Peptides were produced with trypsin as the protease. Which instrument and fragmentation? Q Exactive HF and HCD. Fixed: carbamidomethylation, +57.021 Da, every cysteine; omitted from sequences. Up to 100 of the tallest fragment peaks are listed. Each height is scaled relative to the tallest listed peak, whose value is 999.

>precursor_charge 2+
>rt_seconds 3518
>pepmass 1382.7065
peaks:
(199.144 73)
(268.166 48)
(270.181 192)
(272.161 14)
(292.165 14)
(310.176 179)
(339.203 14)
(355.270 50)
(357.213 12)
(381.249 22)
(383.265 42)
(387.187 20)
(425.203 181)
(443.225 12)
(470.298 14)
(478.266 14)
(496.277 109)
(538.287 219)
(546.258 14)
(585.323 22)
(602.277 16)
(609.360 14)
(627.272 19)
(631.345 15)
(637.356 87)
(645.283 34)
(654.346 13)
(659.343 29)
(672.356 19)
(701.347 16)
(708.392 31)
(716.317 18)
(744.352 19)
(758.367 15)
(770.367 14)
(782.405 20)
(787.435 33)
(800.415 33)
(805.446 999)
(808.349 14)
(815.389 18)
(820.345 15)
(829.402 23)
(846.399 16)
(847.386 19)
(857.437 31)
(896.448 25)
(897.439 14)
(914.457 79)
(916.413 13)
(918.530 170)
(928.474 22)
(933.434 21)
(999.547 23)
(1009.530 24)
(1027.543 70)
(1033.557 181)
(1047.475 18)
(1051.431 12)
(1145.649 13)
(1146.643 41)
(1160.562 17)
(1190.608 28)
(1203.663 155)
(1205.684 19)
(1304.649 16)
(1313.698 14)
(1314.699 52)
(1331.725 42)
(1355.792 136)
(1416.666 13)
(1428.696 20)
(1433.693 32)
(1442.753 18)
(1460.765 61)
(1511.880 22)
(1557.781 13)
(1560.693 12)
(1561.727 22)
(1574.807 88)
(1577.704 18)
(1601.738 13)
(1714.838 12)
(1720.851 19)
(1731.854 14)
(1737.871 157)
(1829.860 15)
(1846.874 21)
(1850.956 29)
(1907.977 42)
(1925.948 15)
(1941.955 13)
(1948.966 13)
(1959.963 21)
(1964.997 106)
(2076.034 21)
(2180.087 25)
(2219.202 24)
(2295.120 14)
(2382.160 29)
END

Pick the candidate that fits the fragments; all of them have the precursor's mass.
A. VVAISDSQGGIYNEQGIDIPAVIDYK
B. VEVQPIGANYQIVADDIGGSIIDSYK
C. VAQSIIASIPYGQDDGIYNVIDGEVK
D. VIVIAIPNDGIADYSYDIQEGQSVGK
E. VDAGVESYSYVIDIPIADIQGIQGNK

Candidate A, VVAISDSQGGIYNEQGIDIPAVIDYK.

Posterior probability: 0.99
Fragment assignments:
- y7, 805.45
- y4, 538.29
- b3, 270.18
- y3, 425.20
- y9, 1033.56
- y2, 310.18
- y8, 918.53
- y15, 1737.87
- y11, 1203.66
- int(PAVID), 496.28
- y18, 1965.00
- y14, 1574.81
- y5, 637.36
- b10, 914.46
- b2, 199.14
- b11, 1027.54
- y13, 1460.77
- y12-17, 1314.70
- a4, 355.27
- int(PAV), 268.17
- y12, 1331.73
- b4, 383.27
- y17, 1907.98
- y10, 1146.64
- y7-18, 787.44
- b8, 800.42
- b14, 1433.69
- b9, 857.44
- y6, 708.39
- y22, 2382.16
- int(PAVIDY), 659.34
- y16, 1850.96
- b12, 1190.61
- y20, 2180.09
- b10-18, 896.45
- b11-18, 1009.53
- a11, 999.55
- int(IPAV), 381.25
- b6, 585.32
- y19-17, 2076.03
- b19, 1959.96
- b18, 1846.87
- b8-18, 782.41
- int(AISD), 387.19
- b7, 672.36
- y15-17, 1720.85
- y13-18, 1442.75
- b13, 1304.65
- b18-17, 1829.86
- y2-18, 292.17
- b10-17, 897.44
- b5, 470.30
- y21, 2295.12
- int(AIS), 272.16
- b17, 1731.85
- b19-18, 1941.96
- y14-17, 1557.78
- b7-18, 654.35
- b16-17, 1601.74
- b14-17, 1416.67
- b17-17, 1714.84